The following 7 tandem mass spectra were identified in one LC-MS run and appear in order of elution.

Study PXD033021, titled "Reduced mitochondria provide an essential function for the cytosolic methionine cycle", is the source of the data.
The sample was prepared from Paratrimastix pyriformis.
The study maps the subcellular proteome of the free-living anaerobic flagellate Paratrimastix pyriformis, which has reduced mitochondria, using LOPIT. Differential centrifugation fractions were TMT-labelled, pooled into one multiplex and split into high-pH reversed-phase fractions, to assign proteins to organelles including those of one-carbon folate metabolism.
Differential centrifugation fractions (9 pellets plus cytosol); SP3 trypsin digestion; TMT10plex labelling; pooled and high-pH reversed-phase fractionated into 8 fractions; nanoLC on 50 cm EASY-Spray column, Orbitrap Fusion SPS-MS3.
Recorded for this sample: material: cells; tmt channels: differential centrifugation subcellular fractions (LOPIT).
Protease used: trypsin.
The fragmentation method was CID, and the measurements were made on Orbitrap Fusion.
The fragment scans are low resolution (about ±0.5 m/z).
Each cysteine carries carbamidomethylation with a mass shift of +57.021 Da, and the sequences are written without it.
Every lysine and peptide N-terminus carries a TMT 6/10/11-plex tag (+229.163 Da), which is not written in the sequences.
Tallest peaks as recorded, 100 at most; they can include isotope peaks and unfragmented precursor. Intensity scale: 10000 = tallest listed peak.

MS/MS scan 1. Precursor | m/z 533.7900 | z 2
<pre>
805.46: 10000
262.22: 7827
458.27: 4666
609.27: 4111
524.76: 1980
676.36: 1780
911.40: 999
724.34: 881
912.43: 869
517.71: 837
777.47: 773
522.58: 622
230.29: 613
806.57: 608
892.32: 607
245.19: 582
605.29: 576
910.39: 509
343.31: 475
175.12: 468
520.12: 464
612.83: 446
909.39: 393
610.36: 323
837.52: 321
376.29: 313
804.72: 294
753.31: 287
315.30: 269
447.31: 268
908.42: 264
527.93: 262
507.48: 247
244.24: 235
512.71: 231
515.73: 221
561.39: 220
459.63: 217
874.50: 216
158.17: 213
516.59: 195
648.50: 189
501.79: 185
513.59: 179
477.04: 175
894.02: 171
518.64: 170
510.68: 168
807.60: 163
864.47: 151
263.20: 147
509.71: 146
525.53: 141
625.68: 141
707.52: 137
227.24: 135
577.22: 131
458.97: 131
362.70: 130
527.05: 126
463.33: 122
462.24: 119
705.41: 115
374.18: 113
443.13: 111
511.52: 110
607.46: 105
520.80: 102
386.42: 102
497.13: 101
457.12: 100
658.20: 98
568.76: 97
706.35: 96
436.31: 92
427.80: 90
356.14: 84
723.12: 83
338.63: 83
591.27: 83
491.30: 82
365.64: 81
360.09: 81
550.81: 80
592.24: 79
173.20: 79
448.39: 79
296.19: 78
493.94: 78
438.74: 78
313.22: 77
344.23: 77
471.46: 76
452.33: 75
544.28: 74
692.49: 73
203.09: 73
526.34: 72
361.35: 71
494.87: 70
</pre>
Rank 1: LDFAQ(deam)SR [99%]
Calculated mass: 1065.5658 Da
Bond coverage: 6 of 6
Stretches of unproven order: none
Assigned peaks: y1-NH3 (158.17) | y1 (175.12) | y2-H2O (244.24) | y2-NH3 (245.19) | y2 (262.22) | a1 (315.30) | b1 (343.31) | b2 (458.27) | precursor-H2O++ (524.76) | b3 (605.29) | y5 (609.27) | y5 isotope (610.36) | b4 (676.36) | y6 (724.34) | a5 (777.47) | b5 (805.46) | b5 isotope (806.57) | b6-H2O (874.50) | b6 (892.32)

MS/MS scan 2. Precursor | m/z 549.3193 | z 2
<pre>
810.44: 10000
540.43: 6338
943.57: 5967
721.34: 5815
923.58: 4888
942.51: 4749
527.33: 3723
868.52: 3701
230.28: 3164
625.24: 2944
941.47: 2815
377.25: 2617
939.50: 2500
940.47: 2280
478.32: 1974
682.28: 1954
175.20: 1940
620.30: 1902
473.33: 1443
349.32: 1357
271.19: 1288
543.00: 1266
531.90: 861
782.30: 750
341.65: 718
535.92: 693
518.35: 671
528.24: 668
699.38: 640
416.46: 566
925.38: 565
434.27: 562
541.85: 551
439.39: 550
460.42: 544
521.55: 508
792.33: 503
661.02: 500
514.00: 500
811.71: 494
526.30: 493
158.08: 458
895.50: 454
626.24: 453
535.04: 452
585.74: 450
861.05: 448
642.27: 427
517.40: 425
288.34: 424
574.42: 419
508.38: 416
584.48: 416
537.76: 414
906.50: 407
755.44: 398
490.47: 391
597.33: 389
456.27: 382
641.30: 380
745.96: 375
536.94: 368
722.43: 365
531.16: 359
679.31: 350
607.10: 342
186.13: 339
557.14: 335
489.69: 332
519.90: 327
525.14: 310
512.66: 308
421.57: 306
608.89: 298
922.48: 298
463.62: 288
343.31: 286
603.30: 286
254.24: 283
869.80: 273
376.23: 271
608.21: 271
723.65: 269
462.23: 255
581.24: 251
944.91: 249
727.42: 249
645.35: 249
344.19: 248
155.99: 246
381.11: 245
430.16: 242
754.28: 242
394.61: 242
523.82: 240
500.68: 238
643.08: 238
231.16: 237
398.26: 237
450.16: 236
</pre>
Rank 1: FTFGQIR [99%]
Calculated mass: 1096.6232 Da
Bond coverage: 6 of 6
Stretches of unproven order: none
Assigned peaks: y1 (175.20) | y2-NH3 (271.19) | y2 (288.34) | a1 (349.32) | b1 (377.25) | y4 (473.33) | b2 (478.32) | precursor-H2O++ (540.43) | a3 (597.33) | y5 (620.30) | b3 (625.24) | b3 isotope (626.24) | b4 (682.28) | y6 (721.34) | y6 isotope (722.43) | b5 (810.44) | b6-NH3 (906.50) | b6 (923.58)

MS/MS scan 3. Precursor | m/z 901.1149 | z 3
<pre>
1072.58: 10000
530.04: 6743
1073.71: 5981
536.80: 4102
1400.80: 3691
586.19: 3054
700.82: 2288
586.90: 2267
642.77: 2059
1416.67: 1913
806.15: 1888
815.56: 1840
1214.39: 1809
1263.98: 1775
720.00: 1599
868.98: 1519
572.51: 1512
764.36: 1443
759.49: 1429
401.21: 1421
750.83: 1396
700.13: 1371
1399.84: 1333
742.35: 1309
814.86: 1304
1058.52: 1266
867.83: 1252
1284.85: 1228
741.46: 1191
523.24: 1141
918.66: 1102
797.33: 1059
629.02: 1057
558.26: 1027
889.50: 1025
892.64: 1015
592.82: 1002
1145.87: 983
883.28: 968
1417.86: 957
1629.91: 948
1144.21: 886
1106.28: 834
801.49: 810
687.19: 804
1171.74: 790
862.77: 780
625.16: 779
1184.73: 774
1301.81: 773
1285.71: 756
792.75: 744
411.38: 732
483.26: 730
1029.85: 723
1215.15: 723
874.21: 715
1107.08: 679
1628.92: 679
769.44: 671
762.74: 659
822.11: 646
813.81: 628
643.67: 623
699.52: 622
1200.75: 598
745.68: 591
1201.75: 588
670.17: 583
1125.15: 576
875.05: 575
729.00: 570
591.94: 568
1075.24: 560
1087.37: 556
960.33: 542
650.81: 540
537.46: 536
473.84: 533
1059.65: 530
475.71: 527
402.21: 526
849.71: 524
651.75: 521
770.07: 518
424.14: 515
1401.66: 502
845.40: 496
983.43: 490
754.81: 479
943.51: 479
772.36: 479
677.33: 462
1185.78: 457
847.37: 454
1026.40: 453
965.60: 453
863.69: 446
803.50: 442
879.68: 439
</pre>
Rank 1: GHVFLCDLIDTQPQCEFHVR as its M+1 isotope [99%]
Calculated mass: 2699.3151 Da
Bond coverage: 14 of 19
Stretches of unproven order: G1-V3, F4-C6, P13-Q14
Assigned peaks: y3 (411.38) | b3 (523.24) | b7++ (530.04) | y8++ (536.80) | y4 (558.26) | b8++ (586.19) | y5 (687.19) | b10++ (700.82) | b11++ (750.83) | b12-H2O++ (806.15) | b12++ (814.86) | y13++ (822.11) | y6 (847.37) | y14++ (879.68) | b14-H2O++ (918.66) | b6 (943.51) | b7 (1058.52) | b7 isotope (1059.65) | y8 (1072.58) | y8 isotope (1073.71) | b17++ (1145.87) | b8 (1171.74) | y9 (1200.75) | b18++ (1214.39) | b19++ (1263.98) | b9 (1284.85) | b9 isotope (1285.71) | y10 (1301.81) | b10 (1399.84) | y11 (1416.67) | y11 isotope (1417.86) | b12 (1628.92)

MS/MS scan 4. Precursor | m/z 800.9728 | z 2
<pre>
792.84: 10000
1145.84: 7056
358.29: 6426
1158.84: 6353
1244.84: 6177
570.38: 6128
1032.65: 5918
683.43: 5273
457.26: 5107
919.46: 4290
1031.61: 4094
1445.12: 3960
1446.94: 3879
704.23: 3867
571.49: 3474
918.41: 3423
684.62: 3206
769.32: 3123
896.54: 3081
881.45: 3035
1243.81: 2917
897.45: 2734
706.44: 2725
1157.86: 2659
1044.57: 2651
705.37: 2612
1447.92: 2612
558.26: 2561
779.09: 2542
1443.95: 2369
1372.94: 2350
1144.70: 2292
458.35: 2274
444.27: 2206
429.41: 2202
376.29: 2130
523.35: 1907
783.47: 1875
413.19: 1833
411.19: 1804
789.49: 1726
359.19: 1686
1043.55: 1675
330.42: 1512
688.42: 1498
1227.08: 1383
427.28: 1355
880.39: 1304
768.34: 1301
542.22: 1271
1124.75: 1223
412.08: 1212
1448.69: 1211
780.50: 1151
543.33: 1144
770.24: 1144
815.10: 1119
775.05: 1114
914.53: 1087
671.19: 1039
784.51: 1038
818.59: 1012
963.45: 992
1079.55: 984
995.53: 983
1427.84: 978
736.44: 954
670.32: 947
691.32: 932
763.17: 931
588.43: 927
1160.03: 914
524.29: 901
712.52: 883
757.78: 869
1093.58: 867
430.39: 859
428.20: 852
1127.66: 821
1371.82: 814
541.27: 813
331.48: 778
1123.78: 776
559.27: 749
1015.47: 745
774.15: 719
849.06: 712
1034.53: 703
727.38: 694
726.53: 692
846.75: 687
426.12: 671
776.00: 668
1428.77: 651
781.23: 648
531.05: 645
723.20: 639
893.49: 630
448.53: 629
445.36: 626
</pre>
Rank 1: QVLLNVFNPATR [99%]
Calculated mass: 1599.9300 Da
Bond coverage: 7 of 11
Stretches of unproven order: N5-V6, P9-R12
Assigned peaks: b1 (358.29) | b1 isotope (359.19) | y4-H2O (426.12) | y4 (444.27) | y4 isotope (445.36) | b2 (457.26) | y5-NH3 (541.27) | y5 (558.26) | y5 isotope (559.27) | b3 (570.38) | b4 (683.43) | y6 (705.37) | b5-NH3 (780.50) | b6 (896.54) | y8 (918.41) | y9 (1031.61) | b7 (1043.55) | y10-NH3 (1127.66) | y10 (1144.70) | y11 (1243.81)

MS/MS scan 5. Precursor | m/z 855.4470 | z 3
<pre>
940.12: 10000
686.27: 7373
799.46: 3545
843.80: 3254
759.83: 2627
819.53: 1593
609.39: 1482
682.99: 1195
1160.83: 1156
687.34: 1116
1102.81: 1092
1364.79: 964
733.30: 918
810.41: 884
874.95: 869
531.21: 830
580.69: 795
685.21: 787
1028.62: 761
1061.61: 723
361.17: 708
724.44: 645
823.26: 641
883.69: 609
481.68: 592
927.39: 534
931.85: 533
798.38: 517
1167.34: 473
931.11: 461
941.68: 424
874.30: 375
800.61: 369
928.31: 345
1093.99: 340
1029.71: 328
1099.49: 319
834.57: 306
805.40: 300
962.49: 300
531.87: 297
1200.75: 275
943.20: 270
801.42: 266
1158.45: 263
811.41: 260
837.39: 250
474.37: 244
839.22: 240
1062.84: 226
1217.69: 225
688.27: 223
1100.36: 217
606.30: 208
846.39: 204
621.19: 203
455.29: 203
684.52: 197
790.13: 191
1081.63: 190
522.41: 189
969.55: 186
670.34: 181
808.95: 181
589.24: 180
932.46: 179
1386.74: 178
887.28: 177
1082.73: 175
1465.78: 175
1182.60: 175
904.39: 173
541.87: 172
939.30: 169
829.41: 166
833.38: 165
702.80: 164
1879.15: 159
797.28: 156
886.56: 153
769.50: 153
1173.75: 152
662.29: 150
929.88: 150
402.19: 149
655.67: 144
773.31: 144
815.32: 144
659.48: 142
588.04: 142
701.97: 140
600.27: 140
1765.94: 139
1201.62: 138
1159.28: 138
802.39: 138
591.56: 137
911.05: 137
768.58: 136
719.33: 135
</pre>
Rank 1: QSPQYEVVGFTATQIPN(deam)IEGR [95%]
Calculated mass: 2563.3121 Da
Bond coverage: 13 of 20
Stretches of unproven order: Q1-E6, P16-N17, G20-R21
Assigned peaks: y3 (361.17) | y4 (474.37) | b7++ (531.21) | b9++ (609.39) | b10++ (682.99) | y6 (686.27) | y6 isotope (687.34) | b11-H2O++ (724.44) | b11++ (733.30) | b12-H2O++ (759.83) | y7 (799.46) | y7 isotope (800.61) | b13-H2O++ (810.41) | b13++ (819.53) | b14++ (883.69) | b15-H2O++ (931.11) | b15++ (940.12) | b6 (962.49) | y9 (1028.62) | y9 isotope (1029.71) | b7 (1061.61) | y10 (1099.49) | y10 isotope (1100.36) | b18++ (1102.81) | b8 (1160.83) | b19++ (1167.34) | b9 (1217.69) | b10 (1364.79) | b11 (1465.78) | b14 (1765.94)

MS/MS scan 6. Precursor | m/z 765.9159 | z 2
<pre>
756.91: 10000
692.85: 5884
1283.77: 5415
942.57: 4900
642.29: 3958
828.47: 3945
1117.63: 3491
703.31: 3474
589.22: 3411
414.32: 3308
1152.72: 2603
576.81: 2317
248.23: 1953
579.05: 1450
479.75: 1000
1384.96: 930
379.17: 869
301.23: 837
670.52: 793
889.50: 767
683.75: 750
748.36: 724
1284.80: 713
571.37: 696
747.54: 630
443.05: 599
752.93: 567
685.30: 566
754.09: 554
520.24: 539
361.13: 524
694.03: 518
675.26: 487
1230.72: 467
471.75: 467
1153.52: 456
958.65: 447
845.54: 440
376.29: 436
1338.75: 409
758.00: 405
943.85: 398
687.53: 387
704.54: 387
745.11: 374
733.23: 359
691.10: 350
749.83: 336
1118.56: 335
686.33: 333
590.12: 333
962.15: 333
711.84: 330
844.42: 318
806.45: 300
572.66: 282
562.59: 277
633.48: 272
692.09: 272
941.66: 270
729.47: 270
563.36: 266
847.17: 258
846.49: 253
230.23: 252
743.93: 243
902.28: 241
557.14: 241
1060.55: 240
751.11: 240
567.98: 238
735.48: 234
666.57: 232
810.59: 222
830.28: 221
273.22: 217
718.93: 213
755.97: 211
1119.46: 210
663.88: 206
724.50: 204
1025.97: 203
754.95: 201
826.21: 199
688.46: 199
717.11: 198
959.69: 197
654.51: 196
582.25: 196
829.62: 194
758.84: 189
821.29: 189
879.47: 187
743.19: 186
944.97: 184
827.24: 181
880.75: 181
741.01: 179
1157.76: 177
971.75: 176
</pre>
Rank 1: ALPMSVNPIMTQ [99%]
Calculated mass: 1529.8149 Da
Bond coverage: 9 of 11
Stretches of unproven order: P3-M4, P8-I9
Assigned peaks: y2-H2O (230.23) | y2 (248.23) | a1 (273.22) | b1 (301.23) | y3-H2O (361.13) | y3 (379.17) | b2 (414.32) | y5-H2O (571.37) | y5 (589.22) | y5 isotope (590.12) | b4 (642.29) | y6-H2O (685.30) | y6 (703.31) | b5 (729.47) | precursor-H2O++ (756.91) | b6-H2O (810.59) | b6 (828.47) | b6 isotope (829.62) | y8 (889.50) | b7 (942.57) | y10 (1117.63) | y10 isotope (1118.56) | b9 (1152.72) | b9 isotope (1153.52) | y11 (1230.72) | b10 (1283.77) | b10 isotope (1284.80) | b11 (1384.96)

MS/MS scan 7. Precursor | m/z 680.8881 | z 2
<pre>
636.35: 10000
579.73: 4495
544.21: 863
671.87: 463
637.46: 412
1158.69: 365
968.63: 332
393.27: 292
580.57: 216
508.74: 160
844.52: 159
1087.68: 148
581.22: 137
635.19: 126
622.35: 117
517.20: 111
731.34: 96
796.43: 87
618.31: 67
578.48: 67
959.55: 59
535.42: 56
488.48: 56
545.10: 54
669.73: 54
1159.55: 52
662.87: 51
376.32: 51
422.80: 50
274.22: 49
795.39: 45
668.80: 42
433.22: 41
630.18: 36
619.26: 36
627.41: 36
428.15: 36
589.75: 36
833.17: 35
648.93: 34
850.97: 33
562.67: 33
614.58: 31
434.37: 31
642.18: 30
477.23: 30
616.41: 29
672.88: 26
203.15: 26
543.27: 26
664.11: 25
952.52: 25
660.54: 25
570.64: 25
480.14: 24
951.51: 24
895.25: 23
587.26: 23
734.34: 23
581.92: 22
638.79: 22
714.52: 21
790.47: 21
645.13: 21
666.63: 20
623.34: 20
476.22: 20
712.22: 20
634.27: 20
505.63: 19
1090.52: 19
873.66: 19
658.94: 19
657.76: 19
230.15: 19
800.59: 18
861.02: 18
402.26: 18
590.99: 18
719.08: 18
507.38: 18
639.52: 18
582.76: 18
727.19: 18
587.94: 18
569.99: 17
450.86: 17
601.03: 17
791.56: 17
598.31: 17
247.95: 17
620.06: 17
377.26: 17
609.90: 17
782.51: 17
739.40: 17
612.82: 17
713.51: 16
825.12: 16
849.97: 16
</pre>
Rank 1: YPGALLDGAAIA [90%]
Calculated mass: 1359.7601 Da
Bond coverage: 2 of 11
Stretches of unproven order: P2-A10, I11-A12
Assigned peaks: b1 (393.27) | precursor-H2O++ (671.87) | y11 (968.63) | b10 (1158.69) | b10 isotope (1159.55)